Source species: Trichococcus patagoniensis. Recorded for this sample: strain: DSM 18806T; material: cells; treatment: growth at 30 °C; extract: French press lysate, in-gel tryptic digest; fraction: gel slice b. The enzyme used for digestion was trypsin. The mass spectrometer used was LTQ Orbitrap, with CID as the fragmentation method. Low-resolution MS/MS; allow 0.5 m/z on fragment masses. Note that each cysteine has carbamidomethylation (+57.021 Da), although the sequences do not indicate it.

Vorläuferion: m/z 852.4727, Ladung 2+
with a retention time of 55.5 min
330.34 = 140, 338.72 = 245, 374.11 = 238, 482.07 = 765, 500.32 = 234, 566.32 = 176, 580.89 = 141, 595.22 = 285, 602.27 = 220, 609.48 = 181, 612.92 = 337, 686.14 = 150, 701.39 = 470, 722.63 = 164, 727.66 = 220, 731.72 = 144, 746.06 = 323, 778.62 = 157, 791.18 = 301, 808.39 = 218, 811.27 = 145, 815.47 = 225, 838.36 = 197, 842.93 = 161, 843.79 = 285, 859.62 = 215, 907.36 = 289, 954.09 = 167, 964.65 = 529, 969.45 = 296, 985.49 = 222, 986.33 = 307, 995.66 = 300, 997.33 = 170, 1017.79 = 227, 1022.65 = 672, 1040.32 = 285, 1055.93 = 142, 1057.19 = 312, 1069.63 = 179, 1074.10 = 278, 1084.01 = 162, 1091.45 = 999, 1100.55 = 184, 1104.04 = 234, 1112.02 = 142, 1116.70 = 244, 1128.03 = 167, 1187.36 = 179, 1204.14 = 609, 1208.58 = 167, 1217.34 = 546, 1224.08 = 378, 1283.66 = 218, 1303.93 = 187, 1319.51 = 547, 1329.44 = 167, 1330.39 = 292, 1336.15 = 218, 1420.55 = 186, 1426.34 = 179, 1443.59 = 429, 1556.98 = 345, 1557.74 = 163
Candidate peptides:
#1 LGITDINEFVDILNK | 99%
Mods: none; Calculated monoisotopic mass: 1702.9142 Da; Precursor error: +9.8 ppm; Bond coverage: 9 of 14; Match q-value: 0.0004; Source protein: Acetate kinase (ackA, A0A2T5IR71); Residues: 256-270; Protein's organism: Trichococcus patagoniensis; Neutral mass: 1702.931 Da
Interpreted peaks: {"374.11": "y3", "482.07": "b5-H2O", "500.32": "b5", "595.22": "b6-H2O", "602.27": "y5", "612.92": "b6", "701.39": "y6", "838.36": "b8-H2O", "986.33": "b9-NH3", "1091.45": "y9", "1217.34": "b11", "1319.51": "y11", "1330.39": "b12", "1420.55": "y12", "1443.59": "b13"}